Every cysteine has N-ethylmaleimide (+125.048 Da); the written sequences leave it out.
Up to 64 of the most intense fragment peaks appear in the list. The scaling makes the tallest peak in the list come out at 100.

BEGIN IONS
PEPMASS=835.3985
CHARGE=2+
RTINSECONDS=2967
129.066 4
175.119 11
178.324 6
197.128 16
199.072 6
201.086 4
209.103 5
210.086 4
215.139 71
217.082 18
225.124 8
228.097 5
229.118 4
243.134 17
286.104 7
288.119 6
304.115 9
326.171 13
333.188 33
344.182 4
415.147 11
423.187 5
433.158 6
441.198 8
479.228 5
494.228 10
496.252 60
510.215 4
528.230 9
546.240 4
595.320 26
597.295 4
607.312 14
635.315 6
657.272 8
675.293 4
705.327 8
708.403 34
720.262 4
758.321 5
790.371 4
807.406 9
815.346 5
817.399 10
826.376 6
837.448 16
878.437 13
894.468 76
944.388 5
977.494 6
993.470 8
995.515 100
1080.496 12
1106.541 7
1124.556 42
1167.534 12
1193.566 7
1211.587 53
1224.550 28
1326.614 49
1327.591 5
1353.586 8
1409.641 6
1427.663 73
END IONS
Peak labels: y1 +R = 175.119, y3 +GT = 333.188, y4 +Y = 496.252, y5 +V = 595.320, y6 +L = 708.403, y7 +E = 837.448, y8 +G = 894.468, y9 +T = 995.515, y10 +E = 1124.556, y11 +S = 1211.587, y12 +D = 1326.614, y13 +T = 1427.663, b2 +EI = 243.134, b3 +T = 344.182, b5 +DS = 546.240, y4-NH3 = 479.228, y10-H2O = 1106.541, y11-H2O^2 = 597.295, y13-H2O^2 = 705.327, b2-H2O = 225.124, b3-H2O = 326.171, b4-H2O = 441.198, b5-H2O = 528.230, b6-H2O = 657.272, b7-H2O = 758.321, b8-H2O = 815.346, b9-H2O = 944.388, a2 = 215.139, TD-H2O internal = 199.072, TD internal = 217.082, TDS-H2O internal = 286.104, ETG internal = 288.119, TDS internal = 304.115, TDSE internal = 433.158
Ranked matches:
1) EITDSETGELVYGTR 99%
PTMs: none; Chemical formula: C70H112N18O29; Monoisotopic mass: 1668.7843 Da; Matched intensity: 77%; Precursor neutral mass: 1668.782 Da; Residues whose order the peaks leave open: E1-I2, G13-T14

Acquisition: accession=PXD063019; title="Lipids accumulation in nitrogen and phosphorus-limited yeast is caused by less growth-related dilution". Species in the dataset: Yarrowia lipolytica and Rhodotorula toruloides. The sample: strain: IFO0880; material: cells; method: label-free data-dependent acquisition, Orbitrap Fusion Lumos. Proteolysis was carried out with trypsin. Fragmentation type: HCD.